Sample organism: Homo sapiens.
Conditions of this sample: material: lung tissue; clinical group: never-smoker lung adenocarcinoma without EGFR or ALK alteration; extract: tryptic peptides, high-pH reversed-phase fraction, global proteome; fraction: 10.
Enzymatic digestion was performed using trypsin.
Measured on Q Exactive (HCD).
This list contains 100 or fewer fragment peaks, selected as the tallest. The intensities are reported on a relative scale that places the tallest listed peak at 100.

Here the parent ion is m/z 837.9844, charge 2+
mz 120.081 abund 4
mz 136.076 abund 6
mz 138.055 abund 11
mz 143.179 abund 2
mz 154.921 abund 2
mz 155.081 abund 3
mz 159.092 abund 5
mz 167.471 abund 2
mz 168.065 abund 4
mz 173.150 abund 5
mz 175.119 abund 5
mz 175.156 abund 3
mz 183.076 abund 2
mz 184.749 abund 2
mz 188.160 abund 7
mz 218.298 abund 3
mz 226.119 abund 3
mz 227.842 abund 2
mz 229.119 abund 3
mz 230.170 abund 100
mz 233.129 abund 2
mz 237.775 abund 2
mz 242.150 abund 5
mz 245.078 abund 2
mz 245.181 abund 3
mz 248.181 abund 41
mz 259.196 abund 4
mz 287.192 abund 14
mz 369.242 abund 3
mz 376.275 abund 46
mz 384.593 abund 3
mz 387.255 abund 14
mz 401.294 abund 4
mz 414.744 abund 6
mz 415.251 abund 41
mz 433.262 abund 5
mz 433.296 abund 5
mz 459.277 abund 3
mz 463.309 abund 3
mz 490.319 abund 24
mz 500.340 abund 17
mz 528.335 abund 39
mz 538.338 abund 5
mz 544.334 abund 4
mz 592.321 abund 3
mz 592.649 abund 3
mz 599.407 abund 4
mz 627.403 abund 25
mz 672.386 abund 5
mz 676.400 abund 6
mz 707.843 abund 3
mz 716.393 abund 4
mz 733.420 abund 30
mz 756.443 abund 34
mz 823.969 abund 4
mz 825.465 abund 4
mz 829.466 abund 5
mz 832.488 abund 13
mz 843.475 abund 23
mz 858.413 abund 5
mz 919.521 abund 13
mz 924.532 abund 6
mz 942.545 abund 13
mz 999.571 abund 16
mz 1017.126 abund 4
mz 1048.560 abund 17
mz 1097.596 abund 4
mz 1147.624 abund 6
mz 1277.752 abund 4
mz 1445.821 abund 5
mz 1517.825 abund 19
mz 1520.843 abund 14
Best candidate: [TMT6plex]-GQLVESVGWNK[TMT6plex]
Match confidence: high
Mods: a TMT 6/10/11-plex tag on the N-terminus and a TMT 6/10/11-plex tag on K11
Elemental formula: C70[13C]8H125N17[15N]2O21
Calculated mass: 1673.9507 Da
Error: +2.1 ppm
Explained intensity: 70%
Bonds covered: 10 of 10
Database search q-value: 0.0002
Protein match: Vacuolar protein sorting-associated protein 18 homolog (VPS18, Q9P253)
Location: 139-149
Protein's organism: Homo sapiens
Residues the ladder does not order: none
Fragment assignments:
| m/z | ion |
|---|---|
| 159.092 | imm. W |
| 229.119 | int(VE) |
| 230.170 | tag ion |
| 242.150 | int(QL) |
| 259.196 | a1+ |
| 287.192 | b1+ |
| 376.275 | y1+ |
| 387.255 | a2+ |
| 415.251 | b2+ |
| 490.319 | y2+ |
| 500.340 | a3+ |
| 528.335 | b3+ |
| 599.407 | a4+ |
| 627.403 | b4+ |
| 676.400 | y3+ |
| 716.393 | y4-NH3+ |
| 733.420 | y4+ |
| 756.443 | b5+ |
| 825.465 | b6-H2O+ |
| 829.466 | p-NH3++ |
| 832.488 | y5+ |
| 843.475 | b6+ |
| 919.521 | y6+ |
| 924.532 | b7-H2O+ |
| 942.545 | b7+ |
| 999.571 | b8+ |
| 1048.560 | y7+ |
| 1147.624 | y8+ |